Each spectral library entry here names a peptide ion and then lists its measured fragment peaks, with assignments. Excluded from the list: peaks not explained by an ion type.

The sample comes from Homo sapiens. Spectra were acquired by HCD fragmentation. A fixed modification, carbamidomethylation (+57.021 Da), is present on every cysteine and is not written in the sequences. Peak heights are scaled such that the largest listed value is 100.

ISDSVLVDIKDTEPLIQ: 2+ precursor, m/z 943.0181
130.052/43 <y1-17> | 147.078/90 <y1> | 183.151/26 <internal PL-28> | 201.126/22 <b2> |
211.147/56 <internal PL> | 227.105/27 <internal EP> | 260.164/95 <y2> | 324.232/29 <internal PLI> |
385.176/21 <b4-18> | 389.171/35 <internal SDSV> | 403.187/23 <b4> | 470.303/100 <y4> |
484.245/43 <b5-18> | 502.257/57 <b5> | 615.343/28 <b6> | 829.440/22 <b8> |
1171.636/39 <y10> | 1270.706/27 <y11> | 1415.743/53 <b13>
Certainty: 0.99

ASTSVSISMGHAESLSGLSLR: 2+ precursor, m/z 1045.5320
175.120/25 <y1> | 288.204/12 <y2> | 329.147/16 <b4-18> | 375.236/54 <y3> |
428.215/21 <b5-18> | 488.321/10 <y4> | 515.248/13 <b6-18> | 533.260/9 <b6> |
545.341/31 <y5> | 632.375/48 <y6> | 745.462/16 <y7> | 822.924/21 <y16^2> |
832.495/52 <y8> | 961.534/47 <y9> | 1032.573/76 <y10> | 1036.528/35 <precursor-18^2> |
1058.495/36 <b11> | 1129.536/23 <b12> | 1169.635/47 <y11> | 1226.653/100 <y12> |
1258.565/22 <b13> | 1357.699/28 <y13> | 1444.727/92 <y14> | 1557.815/13 <y15> |
1644.838/31 <y16> | 1715.825/14 <b18>
Certainty: 0.99

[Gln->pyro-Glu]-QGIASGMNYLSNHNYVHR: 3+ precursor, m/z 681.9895
131.082/7 <internal AS-28> | 136.076/7 <imm. Y> | 159.077/16 <internal AS> | 175.120/26 <y1> |
242.151/16 <internal GIA> | 254.151/90 <a3> | 282.146/100 <b3> | 312.180/20 <y2> |
325.188/32 <a4> | 353.183/40 <b4> | 377.185/10 <internal NYV> | 411.249/16 <y3> |
422.204/27 <b5-18> | 440.217/23 <b5> | 479.226/26 <b6-18> | 513.751/7 <y8^2> |
570.286/9 <y9^2> | 574.314/10 <y4> | 688.356/15 <y5> | 708.846/12 <y11^2> |
802.878/47 <y13^2> | 803.377/51 <y13^2 isotope> | 825.414/9 <y6> | 846.392/39 <y14^2> |
905.391/7 <b9> | 939.453/9 <y7> | 1026.493/19 <y8>
Certainty: 0.99

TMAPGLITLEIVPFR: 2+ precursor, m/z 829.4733
155.082/23 <internal PG> | 175.120/9 <y1> | 205.101/32 <a2> | 226.119/5 <internal APG> |
233.096/46 <b2> | 268.166/51 <internal PGL> | 304.133/12 <b3> | 339.204/9 <internal APGL> |
381.251/22 <internal PGLI> | 402.215/9 <y3-17> | 419.241/53 <y3> | 482.301/8 <internal PGLIT> |
518.310/24 <y4> | 553.277/4 <b6-18> | 571.291/7 <b6> | 631.395/28 <y5> |
668.906/4 <y12-18^2> | 677.910/30 <y12^2> | 713.429/9 <y13^2> | 760.437/42 <y6> |
873.522/33 <y7> | 974.570/100 <y8> | 1087.656/58 <y9> | 1200.745/10 <y10> |
1257.761/18 <y11> | 1354.814/56 <y12> | 1425.857/11 <y13>
Certainty: 0.99